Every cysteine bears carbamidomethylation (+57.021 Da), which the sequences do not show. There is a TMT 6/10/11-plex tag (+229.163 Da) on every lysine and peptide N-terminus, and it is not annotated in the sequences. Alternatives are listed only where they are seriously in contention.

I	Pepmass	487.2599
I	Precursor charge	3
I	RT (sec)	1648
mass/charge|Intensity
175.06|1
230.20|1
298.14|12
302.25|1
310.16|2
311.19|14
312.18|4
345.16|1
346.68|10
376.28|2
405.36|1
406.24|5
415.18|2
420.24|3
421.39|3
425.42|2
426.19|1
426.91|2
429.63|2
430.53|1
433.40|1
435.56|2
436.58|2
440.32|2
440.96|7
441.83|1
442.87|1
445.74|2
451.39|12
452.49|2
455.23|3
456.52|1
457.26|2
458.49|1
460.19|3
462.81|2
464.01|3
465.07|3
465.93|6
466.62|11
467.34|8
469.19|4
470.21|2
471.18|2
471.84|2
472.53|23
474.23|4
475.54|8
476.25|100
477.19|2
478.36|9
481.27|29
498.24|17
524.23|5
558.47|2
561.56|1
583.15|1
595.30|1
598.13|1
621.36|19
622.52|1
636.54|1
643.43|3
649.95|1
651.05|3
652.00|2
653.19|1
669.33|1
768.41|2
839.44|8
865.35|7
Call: GGPGPPFPPDHR
Certainty: confident
Calculated monoisotopic mass: 1458.7571 Da
Explained intensity: 24%
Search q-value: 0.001
Source protein: pre-mRNA 3' end processing protein WDR33 (WDR33, Q9C0J8)
Neutral mass: 1458.758 Da
Peak assignments:
  298.14 b5^2
  311.19 y5^2
  346.68 b6^2
  420.24 b7^2
  498.24 b4
  524.23 y4
  621.36 y5
  622.52 y5 iso1
  643.43 b11^2
  839.44 b7
  865.35 y7

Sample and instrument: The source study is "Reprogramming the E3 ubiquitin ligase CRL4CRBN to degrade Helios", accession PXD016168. Biological source: Homo sapiens. The sample: run type: fraction series; strain: Jurkat; material: cells; health: T-cell acute lymphoblastic leukemia cell line; time: 4 hours; tmt channels: vehicle (DMSO) x3, ALV1 1 µM, ALV2 1 µM; fraction: 6. Enzyme used for proteolysis: trypsin. The mass spectrometer used was Orbitrap Fusion Lumos, with CID as the fragmentation method. The fragment scans are low resolution (about ±0.5 m/z).